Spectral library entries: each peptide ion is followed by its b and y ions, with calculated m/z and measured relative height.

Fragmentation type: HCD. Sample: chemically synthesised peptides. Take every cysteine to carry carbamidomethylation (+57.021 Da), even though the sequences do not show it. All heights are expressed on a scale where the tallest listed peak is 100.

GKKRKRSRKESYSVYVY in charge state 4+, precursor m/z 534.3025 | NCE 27
182.081;31 y1,
281.150;6 y2,
377.762;1 b6^2,
444.213;1 y3,
499.328;1 b8^2,
531.310;1 b13^3,
563.376;1 b9^2,
564.332;25 b14^3,
618.687;100 b15^3,
627.897;1 b10^2,
651.710;71 b16^3,
796.461;1 b13^2,
845.995;4 b14^2,
927.526;8 b15^2

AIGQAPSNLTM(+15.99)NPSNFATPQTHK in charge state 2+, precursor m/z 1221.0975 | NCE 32
147.113;1 y1,
185.128;12 b2,
242.150;2 b3,
284.172;15 y2,
370.208;11 b4,
385.219;15 y3,
441.246;17 b5,
513.278;7 y4,
538.298;1 b6,
610.331;100 y5,
625.330;2 b7,
711.378;25 y6,
739.373;4 b8,
782.416;17 y7,
795.372;1 y14^2,
851.914;1 y15^2,
852.457;7 b9,
908.936;1 y16^2,
929.484;13 y8,
952.452;2 y17^2,
953.505;3 b10,
1000.978;23 y18^2,
1036.497;8 y19^2,
1043.527;8 y9,
1100.526;4 y20^2,
1100.541;4 b11,
1129.037;3 y21^2,
1130.559;5 y10,
1185.579;1 y22^2,
1214.583;4 b12,
1227.612;45 y11,
1341.655;15 y12,
1398.668;2 b14,
1488.690;6 y13,
1589.738;9 y14,
1702.822;2 y15,
1816.865;2 y16,
1903.897;1 y17

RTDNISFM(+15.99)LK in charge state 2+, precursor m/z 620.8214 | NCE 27
147.113;73 y1,
260.197;64 y2,
373.183;63 b3,
491.227;41 b8^2,
554.301;15 y4,
600.310;30 b5,
641.333;21 y5,
687.342;37 b6,
834.410;91 b7,
868.460;44 y7,
981.446;100 b8,
1094.530;66 b9

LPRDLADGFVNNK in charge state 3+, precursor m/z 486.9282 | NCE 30
131.081;10 y2^2,
147.113;68 y1,
211.144;23 b2,
241.640;23 b4^2,
261.156;30 y2,
298.182;10 b5^2,
311.171;14 y5^2,
375.199;70 y3,
391.214;11 b7^2,
474.267;100 y4,
482.272;37 b4,
595.356;40 b5,
621.336;39 y5,
624.820;12 y11^2,
666.393;24 b6,
673.347;87 y12^2,
678.357;44 y6,
781.420;25 b7,
793.384;39 y7,
838.442;38 b8

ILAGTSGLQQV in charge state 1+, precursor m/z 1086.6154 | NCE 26
246.145;23 y2,
374.203;33 y3,
456.282;14 b5,
600.335;70 b7,
631.341;41 y6,
713.419;87 b8,
732.389;17 y7,
789.410;47 y8,
841.478;100 b9,
860.447;67 y9

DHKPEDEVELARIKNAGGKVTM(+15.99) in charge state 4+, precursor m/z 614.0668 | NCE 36
127.050;1 b2^2,
166.053;30 y1,
203.099;7 b5^3,
253.093;100 b2,
267.101;35 y2,
276.147;2 y5^2,
304.145;3 b5^2,
361.659;13 b6^2,
366.169;4 y3,
381.188;19 b3,
426.180;16 b7^2,
458.934;2 y13^3,
461.245;1 y9^2,
473.900;1 b12^3,
475.714;8 b8^2,
494.264;3 y4,
501.949;3 y14^3,
534.971;1 y15^3,
540.236;3 b9^2,
551.286;4 y5,
592.308;2 b15^3,
595.837;2 y11^2,
607.283;5 b5,
608.307;16 y6,
616.328;1 y17^3,
631.356;17 y12^2,
679.344;10 y7,
687.898;24 y13^2,
691.693;12 y19^3,
722.310;4 b6,
734.391;8 y20^3,
752.419;31 y14^2,
793.387;4 y8,
801.953;8 y15^2,
851.353;12 b7,
866.475;3 y16^2,
923.988;4 y17^2,
950.421;2 b8,
980.498;1 b18^2,
988.510;3 y18^2,
1079.464;1 b9

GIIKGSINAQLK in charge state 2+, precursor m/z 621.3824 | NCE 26
147.113;11 y1,
171.113;10 b2,
260.197;13 y2,
284.197;15 b3,
388.255;3 y3,
392.240;2 b8^2,
412.292;3 b4,
427.758;5 b9^2,
459.293;4 y4,
469.313;5 b5,
479.788;55 y9^2,
491.788;5 b10^2,
536.330;55 y10^2,
548.330;2 b11^2,
556.345;4 b6,
573.336;7 y5,
592.872;3 y11^2,
669.429;4 b7,
686.420;6 y6,
773.452;12 y7,
783.472;4 b8,
830.473;100 y8,
854.509;5 b9,
958.568;31 y9,
982.568;11 b10,
1071.652;6 y10,
1095.652;6 b11

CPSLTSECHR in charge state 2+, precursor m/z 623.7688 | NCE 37
175.119;38 y1,
258.091;10 b2,
345.123;27 b3,
472.209;9 y3,
543.753;9 y9^2,
688.283;44 y5,
789.331;100 y6,
902.415;41 y7,
989.447;75 y8

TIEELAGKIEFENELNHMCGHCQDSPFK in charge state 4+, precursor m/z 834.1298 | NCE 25
147.113;11 y1,
215.139;80 b2,
294.181;7 y2,
344.182;18 b3,
391.234;14 y3,
473.224;22 b4,
478.266;35 y4,
586.308;6 b5,
593.293;8 y5,
657.345;9 b6,
683.771;10 y11^2,
721.352;12 y6,
750.644;6 y18^3,
752.300;12 y12^2,
818.379;10 b21^3,
865.863;10 y14^2,
881.382;10 y7,
893.058;32 y22^3,
916.737;26 y23^3,
930.385;7 y15^2,
954.432;23 y24^3,
987.406;17 y16^2,
997.446;28 y25^3,
1040.460;100 y26^3,
1189.983;21 y19^2,
1246.525;20 y20^2

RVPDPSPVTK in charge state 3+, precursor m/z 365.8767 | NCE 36
147.113;12 y1,
222.644;4 y4^2,
234.632;1 b4^2,
248.160;36 y2,
256.177;48 b2,
347.229;7 y3,
353.230;2 b3,
444.282;19 y4,
468.257;100 b4,
470.261;2 y9^2,
531.314;4 y5,
565.309;4 b5,
628.366;2 y6,
652.341;1 b6